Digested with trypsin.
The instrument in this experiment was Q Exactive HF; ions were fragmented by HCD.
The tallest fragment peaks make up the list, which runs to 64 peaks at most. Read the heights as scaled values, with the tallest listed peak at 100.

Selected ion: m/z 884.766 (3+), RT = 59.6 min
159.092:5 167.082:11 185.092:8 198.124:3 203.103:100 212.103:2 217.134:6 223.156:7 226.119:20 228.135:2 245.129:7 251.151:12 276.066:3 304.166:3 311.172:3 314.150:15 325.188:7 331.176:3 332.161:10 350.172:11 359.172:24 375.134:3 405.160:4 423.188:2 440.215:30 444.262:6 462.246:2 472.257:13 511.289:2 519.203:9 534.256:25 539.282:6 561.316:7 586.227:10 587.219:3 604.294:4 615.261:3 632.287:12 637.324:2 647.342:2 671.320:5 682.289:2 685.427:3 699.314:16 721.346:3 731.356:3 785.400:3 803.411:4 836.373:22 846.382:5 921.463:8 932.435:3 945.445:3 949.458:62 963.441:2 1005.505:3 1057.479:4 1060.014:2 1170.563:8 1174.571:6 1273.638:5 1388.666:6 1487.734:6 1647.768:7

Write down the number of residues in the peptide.
Length: 23 residues.

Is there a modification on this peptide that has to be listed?
Yes, specifically carbamidomethylation on C6 and carbamidomethylation on C14.

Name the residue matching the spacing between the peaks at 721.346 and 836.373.
Taking the difference yields 115.027, in agreement with aspartate (D), residue mass 115.027.

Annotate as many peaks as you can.
203.103 y2 +PS
350.172 y3 +F
534.256 y5 +PS
647.342 y6 +I
1005.505 y9 +PFN
251.151 b2 +HL
462.246 b4 +PN
561.316 b5 +V
721.346 b6 +C[Carbamidomethyl]
836.373 b7 +D
949.458 b8 +I
1174.571 b10 +PQ
1273.638 b11 +V
637.324 b11²⁺
1388.666 b12 +D
1487.734 b13 +V
1647.768 b14 +C[Carbamidomethyl]
1060.014 b18²⁺
185.092 y2-H2O
332.161 y3-H2O
932.435 b8-NH3
223.156 a2
921.463 a8
198.124 internal-PQ-CO
212.103 internal-PN
217.134 internal-PF-CO
226.119 internal-PQ
228.135 internal-QV
245.129 internal-PF
276.066 internal-C[Carbamidomethyl]D
311.172 internal-PNV
325.188 internal-LPN
359.172 internal-PFN
375.134 internal-VC[Carbamidomethyl]D
405.160 internal-C[Carbamidomethyl]PF
440.215 internal-PQVD
472.257 internal-PFNI
519.203 internal-C[Carbamidomethyl]PFN
539.282 internal-PQVDV
586.227 internal-PNVC[Carbamidomethyl]D
699.314 internal-PNVC[Carbamidomethyl]DI

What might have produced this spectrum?
- HLPNVC[Carbamidomethyl]DIPQVDVC[Carbamidomethyl]PFNIPSFPS (confident)

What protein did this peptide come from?
2S seed storage protein 1 (AT2S1, P15457), residues 140 to 162 (shared; other genes: 1).

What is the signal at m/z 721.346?
The peak at m/z 721.346 belongs to b6, i.e. the first 6 residues (HLPNVC), charge 1+.